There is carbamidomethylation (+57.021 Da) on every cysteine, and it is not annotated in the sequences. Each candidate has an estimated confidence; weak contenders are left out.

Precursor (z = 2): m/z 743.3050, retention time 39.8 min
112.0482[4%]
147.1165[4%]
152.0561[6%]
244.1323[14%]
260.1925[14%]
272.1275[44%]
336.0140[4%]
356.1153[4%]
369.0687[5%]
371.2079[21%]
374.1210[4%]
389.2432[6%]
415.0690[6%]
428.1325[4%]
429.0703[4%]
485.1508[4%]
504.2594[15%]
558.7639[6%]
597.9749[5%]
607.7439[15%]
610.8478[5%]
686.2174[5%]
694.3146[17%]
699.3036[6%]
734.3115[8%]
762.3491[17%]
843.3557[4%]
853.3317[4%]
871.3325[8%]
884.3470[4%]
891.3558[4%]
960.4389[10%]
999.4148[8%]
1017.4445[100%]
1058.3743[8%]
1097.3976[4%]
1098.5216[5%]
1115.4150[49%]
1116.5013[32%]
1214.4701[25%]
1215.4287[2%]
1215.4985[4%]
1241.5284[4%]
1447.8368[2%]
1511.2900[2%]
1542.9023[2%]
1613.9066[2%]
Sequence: DGVVGS[+79.9663]EEEDEIK, high
Intensity explained: 73% | Cleavages seen: 7 of 12 | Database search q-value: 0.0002 | Order not shown by the fragments: D1-V3, S6-E7, I12-K13
Assigned peaks: [(1017.44, "y9-H3PO4"), (1115.42, "y9"), (272.13, "b3"), (1116.50, "y10-H3PO4"), (1214.47, "y10"), (694.31, "parent-H3PO4^2+"), (762.35, "y6"), (504.26, "y4"), (607.74, "y10^2+"), (260.19, "y2"), (244.13, "a3"), (1058.37, "y8"), (734.31, "parent-H2O^2+"), (389.24, "y3"), (558.76, "y10-H3PO4^2+"), (374.12, "internal EED"), (884.35, "b9-H3PO4"), (1097.40, "y9-H2O"), (1241.53, "b12-H3PO4")]

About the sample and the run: The sample was sourced from Arabidopsis thaliana. Proteins were subjected to digestion with trypsin. Instrument for these spectra: TripleTOF 5600.